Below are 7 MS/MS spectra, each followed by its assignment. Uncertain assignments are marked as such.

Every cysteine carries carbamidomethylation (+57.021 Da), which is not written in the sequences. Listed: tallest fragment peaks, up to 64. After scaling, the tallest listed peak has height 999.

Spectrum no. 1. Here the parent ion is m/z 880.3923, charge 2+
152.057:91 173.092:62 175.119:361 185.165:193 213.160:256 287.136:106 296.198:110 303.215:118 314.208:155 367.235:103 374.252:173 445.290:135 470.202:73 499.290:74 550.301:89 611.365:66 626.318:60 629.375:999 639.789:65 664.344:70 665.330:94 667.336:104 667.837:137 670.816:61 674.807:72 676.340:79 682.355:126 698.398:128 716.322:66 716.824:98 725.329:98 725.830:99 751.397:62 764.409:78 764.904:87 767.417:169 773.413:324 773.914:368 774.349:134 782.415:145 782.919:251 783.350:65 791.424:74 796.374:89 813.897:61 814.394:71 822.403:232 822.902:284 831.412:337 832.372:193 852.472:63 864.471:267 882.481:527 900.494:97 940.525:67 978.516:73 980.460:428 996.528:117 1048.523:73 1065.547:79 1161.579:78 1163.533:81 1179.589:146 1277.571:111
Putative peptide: VLTANS(ph)NPSS(ph)PSAAKR
Conf.: confident
Annotation: 175.119 (y1) | 303.215 (y2) | 374.252 (y3) | 445.290 (y4) | 629.375 (y6) | 796.374 (y7) | 980.460 (y9) | 213.160 (b2) | 314.208 (b3) | 499.290 (b5) | 611.365 (y6-18) | 698.398 (y7-98) | 882.481 (y9-98) | 996.528 (y10-98) | 1163.533 (y11-98) | 1277.571 (y12-98) | 674.807 (y13-98(2+)) | 725.329 (y14-98(2+)) | 296.198 (b3-18) | 367.235 (b4-18) | 682.355 (b7-98) | 185.165 (a2) | 831.412 (parent-98(2+)) | 173.092 (TA internal) | 287.136 (TAN internal) | 725.830 (y14-98(2+) iso1)

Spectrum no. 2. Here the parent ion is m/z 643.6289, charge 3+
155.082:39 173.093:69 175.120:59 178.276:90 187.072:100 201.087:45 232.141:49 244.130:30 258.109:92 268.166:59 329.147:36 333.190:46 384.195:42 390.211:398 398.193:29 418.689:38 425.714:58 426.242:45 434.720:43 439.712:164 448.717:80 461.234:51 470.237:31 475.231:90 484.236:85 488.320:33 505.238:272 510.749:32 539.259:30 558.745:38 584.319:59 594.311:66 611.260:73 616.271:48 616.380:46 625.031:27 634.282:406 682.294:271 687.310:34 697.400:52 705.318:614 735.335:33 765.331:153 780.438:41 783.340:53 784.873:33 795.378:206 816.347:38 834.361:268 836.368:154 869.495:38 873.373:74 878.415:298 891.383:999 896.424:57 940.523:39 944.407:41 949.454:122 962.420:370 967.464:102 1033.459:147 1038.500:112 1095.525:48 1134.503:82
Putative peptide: SRS(ph)TVALTAAGEAEDGTGR
Conf.: possible
Could also be: SRST(ph)VALTAAGEAEDGTGR [unlikely]; S(ph)RSTVALTAAGEAEDGTGR [unlikely]
Same sequence; the site is what is uncertain.
Annotation under the best match: 175.120 (y1) | 232.141 (y2) | 333.190 (y3) | 390.211 (y4) | 505.238 (y5) | 634.282 (y6) | 705.318 (y7) | 834.361 (y8) | 891.383 (y9) | 962.420 (y10) | 1033.459 (y11) | 1134.503 (y12) | 611.260 (b5) | 682.294 (b6) | 795.378 (b7) | 398.193 (b7(2+)) | 896.424 (b8) | 448.717 (b8(2+)) | 967.464 (b9) | 484.236 (b9(2+)) | 1038.500 (b10) | 1095.525 (b11) | 616.271 (y6-18) | 687.310 (y7-18) | 816.347 (y8-18) | 873.373 (y9-18) | 944.407 (y10-18) | 584.319 (b6-98) | 697.400 (b7-98) | 878.415 (b8-18) | 439.712 (b8-18(2+)) | 949.454 (b9-18) | 475.231 (b9-18(2+)) | 940.523 (b10-98) | 510.749 (b10-18(2+)) | 539.259 (b11-18(2+)) | 155.082 (TA-18 internal) | 173.093 (TA internal) | 187.072 (GE internal) | 201.087 (EA internal) | 244.130 (TAA internal) | 258.109 (AGE internal) | 329.147 (AAGE internal)

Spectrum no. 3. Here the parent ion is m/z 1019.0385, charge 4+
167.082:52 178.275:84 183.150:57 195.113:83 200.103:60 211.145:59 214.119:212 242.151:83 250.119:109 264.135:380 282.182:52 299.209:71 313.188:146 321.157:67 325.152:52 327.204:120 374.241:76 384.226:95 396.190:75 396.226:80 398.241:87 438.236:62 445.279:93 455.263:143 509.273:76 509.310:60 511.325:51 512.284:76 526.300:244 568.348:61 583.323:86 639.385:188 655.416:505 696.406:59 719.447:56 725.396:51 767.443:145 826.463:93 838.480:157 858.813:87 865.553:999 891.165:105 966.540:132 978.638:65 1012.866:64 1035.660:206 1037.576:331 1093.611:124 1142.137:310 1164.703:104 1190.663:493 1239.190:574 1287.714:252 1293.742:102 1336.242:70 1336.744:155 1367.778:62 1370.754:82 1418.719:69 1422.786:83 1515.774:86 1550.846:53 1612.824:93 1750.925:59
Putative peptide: AAALQALQAQAPTS(ph)PPPPPPPLKAEQEEEGLPLPLANIK
Conf.: probable
Could also be: AAALQALQAQAPT(ph)SPPPPPPPLKAEQEEEGLPLPLANIK [unlikely]
Same sequence; the site is what is uncertain.
Annotation under the best match: 374.241 (y3) | 445.279 (y4) | 655.416 (y6) | 865.553 (y8) | 978.638 (y9) | 1035.660 (y10) | 1164.703 (y11) | 1293.742 (y12) | 1422.786 (y13) | 1550.846 (y14) | 1750.925 (y16) | 1093.611 (y20(2+)) | 1142.137 (y21(2+)) | 1190.663 (y22(2+)) | 1239.190 (y23(2+)) | 826.463 (y23(3+)) | 1287.714 (y24(2+)) | 858.813 (y24(3+)) | 1336.242 (y25(2+)) | 891.165 (y25(3+)) | 1012.866 (y28(3+)) | 214.119 (b3) | 327.204 (b4) | 455.263 (b5) | 526.300 (b6) | 639.385 (b7) | 767.443 (b8) | 838.480 (b9) | 966.540 (b10) | 1037.576 (b11) | 1370.754 (y26-98(2+)) | 438.236 (b5-17) | 509.273 (b6-17) | 299.209 (a4) | 183.150 (PL-28 internal) | 195.113 (PP internal) | 200.103 (QA internal) | 211.145 (PL internal) | 242.151 (LQ internal) | 282.182 (PLA internal) | 313.188 (ALQ internal) | 384.226 (AALQ internal) | 396.226 (PLAN internal) | 509.310 (PLANI internal) | 583.323 (PPPPPP internal) | 1336.744 (y25(2+) iso1)

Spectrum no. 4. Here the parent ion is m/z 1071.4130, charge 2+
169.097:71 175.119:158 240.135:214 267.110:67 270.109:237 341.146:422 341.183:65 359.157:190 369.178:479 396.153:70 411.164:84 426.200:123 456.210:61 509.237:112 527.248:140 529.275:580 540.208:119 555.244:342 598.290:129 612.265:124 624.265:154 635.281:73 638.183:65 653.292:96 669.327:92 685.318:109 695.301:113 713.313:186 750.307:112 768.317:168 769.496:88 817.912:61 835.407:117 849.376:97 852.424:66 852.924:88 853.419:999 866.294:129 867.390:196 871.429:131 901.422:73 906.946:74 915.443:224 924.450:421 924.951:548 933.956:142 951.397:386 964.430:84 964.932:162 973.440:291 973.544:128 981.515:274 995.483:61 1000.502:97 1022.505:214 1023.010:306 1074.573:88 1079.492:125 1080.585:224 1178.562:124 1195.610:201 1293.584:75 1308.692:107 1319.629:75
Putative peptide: S(ph)GSS(ph)QELDVKPSAS(ph)PQER
Conf.: possible
Could also be: S(ph)GS(ph)SQELDVKPSAS(ph)PQER [possible]; SGS(ph)S(ph)QELDVKPSAS(ph)PQER [unlikely]
Same sequence; the site is what is uncertain.
Annotation under the best match: 175.119 (y1) | 529.275 (y4) | 951.397 (y8) | 1079.492 (y9) | 1178.562 (y10) | 1293.584 (y11) | 669.327 (y6-98) | 853.419 (y8-98) | 981.515 (y9-98) | 1080.585 (y10-98) | 1195.610 (y11-98) | 1308.692 (y12-98) | 638.183 (b6-98) | 866.294 (b8-98)

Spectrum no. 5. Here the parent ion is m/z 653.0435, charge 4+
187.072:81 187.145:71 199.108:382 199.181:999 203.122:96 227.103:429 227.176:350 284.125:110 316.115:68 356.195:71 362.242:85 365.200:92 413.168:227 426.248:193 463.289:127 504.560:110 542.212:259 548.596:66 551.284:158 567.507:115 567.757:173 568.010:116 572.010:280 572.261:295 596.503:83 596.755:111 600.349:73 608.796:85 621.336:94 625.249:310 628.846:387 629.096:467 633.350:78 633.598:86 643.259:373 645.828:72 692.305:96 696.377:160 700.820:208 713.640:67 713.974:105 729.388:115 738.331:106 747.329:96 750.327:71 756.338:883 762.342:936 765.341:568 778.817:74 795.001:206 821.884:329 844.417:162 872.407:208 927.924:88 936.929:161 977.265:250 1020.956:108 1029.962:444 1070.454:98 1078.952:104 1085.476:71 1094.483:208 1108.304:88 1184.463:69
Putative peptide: LLPEGEETLES(ph)DDEKDEHTSKK
Conf.: confident
Annotation: 362.242 (y3) | 463.289 (y4) | 600.349 (y5) | 729.388 (y6) | 365.200 (y6(2+)) | 844.417 (y7) | 551.284 (y9(2+)) | 608.796 (y10(2+)) | 1078.952 (y18(2+)) | 795.001 (y20(3+)) | 596.503 (y20(4+)) | 227.176 (b2) | 356.195 (y6-18(2+)) | 700.820 (y12-98(2+)) | 765.341 (y13-98(2+)) | 821.884 (y14-98(2+)) | 872.407 (y15-98(2+)) | 936.929 (y16-98(2+)) | 1029.962 (y18-98(2+)) | 1094.483 (y19-98(2+)) | 199.181 (a2) | 284.125 (PEG internal) | 316.115 (EGE internal) | 413.168 (PEGE internal) | 542.212 (PEGEE internal) | 643.259 (PEGEET internal) | 596.755 (y20(4+) iso1)

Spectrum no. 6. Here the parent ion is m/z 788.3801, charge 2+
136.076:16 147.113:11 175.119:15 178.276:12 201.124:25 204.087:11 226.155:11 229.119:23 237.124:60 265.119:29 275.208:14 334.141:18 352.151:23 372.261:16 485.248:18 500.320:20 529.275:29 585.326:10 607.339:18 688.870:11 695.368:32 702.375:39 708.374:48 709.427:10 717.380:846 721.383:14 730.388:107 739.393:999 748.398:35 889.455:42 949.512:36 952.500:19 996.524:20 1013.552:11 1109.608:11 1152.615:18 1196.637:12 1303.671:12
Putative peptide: unidentified

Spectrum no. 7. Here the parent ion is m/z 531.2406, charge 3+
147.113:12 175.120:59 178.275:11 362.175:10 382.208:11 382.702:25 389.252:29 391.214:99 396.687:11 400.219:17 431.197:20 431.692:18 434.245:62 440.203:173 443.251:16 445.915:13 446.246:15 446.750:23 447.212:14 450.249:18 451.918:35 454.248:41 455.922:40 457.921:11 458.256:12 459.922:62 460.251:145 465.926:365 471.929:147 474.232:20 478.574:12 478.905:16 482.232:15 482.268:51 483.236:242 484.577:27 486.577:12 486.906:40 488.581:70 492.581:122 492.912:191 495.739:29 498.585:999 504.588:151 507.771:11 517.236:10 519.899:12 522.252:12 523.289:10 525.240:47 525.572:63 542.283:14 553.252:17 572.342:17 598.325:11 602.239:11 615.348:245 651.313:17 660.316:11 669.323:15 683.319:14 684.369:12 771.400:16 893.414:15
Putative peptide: RRS(ph)SRS(ph)SPELTR
Conf.: unlikely
Could also be: RRS(ph)SRSS(ph)PELTR [unlikely]; RRSS(ph)RS(ph)SPELTR [unlikely]; RRSS(ph)RSS(ph)PELTR [unlikely]
Same sequence; the site is what is uncertain.
Annotation under the best match: 175.120 (y1) | 389.252 (y3) | 615.348 (y5) | 362.175 (b5(2+)) | 602.239 (b9(2+)) | 598.325 (y5-17) | 684.369 (y6-18) | 771.400 (y7-98) | 507.771 (y9-98(2+)) | 669.323 (y11-98(2+)) | 396.687 (b6-98(2+)) | 440.203 (b7-98(2+)) | 553.252 (b9-98(2+)) | 660.316 (b11-98(2+)) | 498.585 (parent-98(3+)) | 525.240 (parent-18(3+)) | 525.572 (parent-17(3+))

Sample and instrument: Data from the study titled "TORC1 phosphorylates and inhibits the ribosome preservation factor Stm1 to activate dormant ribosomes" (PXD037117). Organisms in this study: Saccharomyces cerevisiae and Homo sapiens. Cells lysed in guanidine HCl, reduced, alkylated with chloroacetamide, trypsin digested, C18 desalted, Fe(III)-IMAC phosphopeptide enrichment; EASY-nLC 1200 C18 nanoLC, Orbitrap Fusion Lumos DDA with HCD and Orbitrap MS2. What were the spectra measured on? Orbitrap Fusion Lumos.